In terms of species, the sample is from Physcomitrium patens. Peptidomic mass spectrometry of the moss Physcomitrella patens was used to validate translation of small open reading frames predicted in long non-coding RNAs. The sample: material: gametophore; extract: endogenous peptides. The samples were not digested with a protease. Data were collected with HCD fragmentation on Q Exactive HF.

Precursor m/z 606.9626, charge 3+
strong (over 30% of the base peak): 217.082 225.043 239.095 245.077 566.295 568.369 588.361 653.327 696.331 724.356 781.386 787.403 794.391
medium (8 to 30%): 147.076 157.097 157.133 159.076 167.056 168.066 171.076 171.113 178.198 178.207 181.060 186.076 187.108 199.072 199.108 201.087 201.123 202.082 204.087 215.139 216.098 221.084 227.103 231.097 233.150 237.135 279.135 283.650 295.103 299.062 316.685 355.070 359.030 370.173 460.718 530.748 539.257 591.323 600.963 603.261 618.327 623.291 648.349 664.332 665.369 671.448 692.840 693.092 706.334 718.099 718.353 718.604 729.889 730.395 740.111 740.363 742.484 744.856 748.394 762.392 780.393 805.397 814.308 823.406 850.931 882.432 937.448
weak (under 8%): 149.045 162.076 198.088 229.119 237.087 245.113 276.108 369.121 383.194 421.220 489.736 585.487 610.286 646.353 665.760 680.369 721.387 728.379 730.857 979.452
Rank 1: TNGNHVTVNTGASPVHVD
Probability correct: 0.99
Formula: C75H119N25O28
Precursor error: +0.2 ppm
Matched intensity: 23%
Backbone bonds with an ion: 9 of 17
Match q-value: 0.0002
Protein: Uncharacterized protein (LOC112295868, A0A2K1L1T5)
Measured neutral mass: 1817.866 Da
Explained peaks:
198.088 b2-H2O+
199.072 b2-NH3+
216.098 b2+
283.650 y5++
370.173 y3+
421.220 internal SPVH
460.718 b9-NH3++
489.736 y10-H2O++
539.257 b11-H2O++
566.295 y5+
600.963 parent-H2O+++
623.291 b6+
653.327 y6+
706.334 b7-H2O+
724.356 y7+
781.386 y8+
805.397 b8-H2O+
823.406 b8+
882.432 y9+
937.448 b9+
979.452 y10-NH3+